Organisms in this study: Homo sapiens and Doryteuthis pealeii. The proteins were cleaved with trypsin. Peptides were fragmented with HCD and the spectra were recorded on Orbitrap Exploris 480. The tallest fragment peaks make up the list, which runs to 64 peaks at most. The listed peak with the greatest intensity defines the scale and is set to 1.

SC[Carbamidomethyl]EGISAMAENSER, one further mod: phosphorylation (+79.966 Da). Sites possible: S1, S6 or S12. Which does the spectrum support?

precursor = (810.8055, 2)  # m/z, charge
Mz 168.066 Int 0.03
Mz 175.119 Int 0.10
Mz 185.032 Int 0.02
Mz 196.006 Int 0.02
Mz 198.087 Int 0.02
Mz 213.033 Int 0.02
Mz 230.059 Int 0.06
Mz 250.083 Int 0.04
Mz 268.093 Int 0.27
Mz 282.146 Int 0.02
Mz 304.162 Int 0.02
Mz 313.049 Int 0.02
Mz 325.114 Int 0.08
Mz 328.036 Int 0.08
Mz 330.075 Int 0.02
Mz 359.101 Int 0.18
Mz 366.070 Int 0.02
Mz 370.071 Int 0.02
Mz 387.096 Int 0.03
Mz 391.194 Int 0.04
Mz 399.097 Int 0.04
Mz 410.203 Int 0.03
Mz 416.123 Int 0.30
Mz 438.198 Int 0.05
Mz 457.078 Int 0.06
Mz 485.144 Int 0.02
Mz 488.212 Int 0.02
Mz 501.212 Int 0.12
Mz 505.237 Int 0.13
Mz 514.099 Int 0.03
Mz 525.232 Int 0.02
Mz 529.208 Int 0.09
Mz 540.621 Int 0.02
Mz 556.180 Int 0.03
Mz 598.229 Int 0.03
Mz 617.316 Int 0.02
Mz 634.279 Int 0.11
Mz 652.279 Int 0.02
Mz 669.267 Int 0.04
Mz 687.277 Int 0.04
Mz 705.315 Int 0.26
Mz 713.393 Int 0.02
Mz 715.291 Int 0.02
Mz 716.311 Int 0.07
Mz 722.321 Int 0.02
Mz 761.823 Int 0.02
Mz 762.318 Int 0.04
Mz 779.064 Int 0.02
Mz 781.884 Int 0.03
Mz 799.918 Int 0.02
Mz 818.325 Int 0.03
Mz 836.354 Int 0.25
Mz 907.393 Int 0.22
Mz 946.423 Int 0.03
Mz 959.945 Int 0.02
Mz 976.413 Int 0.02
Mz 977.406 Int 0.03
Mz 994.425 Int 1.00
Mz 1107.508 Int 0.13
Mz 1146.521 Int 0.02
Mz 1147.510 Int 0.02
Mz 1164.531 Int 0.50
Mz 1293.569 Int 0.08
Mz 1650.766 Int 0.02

S1 is the modified position, so the peptide reads S[Phospho]C[Carbamidomethyl]EGISAMAENSER. Ion evidence (y9 at 994.425, y10 at 1107.508 and y11 at 1164.531) fits S1, not S6. A modification at S1 accounts for y6 at 705.315, y9 at 994.425 and y11 at 1164.531, whereas one at S12 does not.

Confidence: firm, 99%
Annotation:
175.119: y1
230.059: b2-H3PO4
304.162: y2
328.036: b2
359.101: b3-H3PO4
391.194: y3
416.123: b4-H3PO4
457.078: b3
488.212: y4-NH3
505.237: y4
514.099: b4
529.208: b5-H3PO4
634.279: y5
687.277: b7-H3PO4
705.315: y6
836.354: y7
907.393: y8
976.413: y9-H2O
977.406: y9-NH3
994.425: y9
1107.508: y10
1146.521: y11-H2O
1147.510: y11-NH3
1164.531: y11
1293.569: y12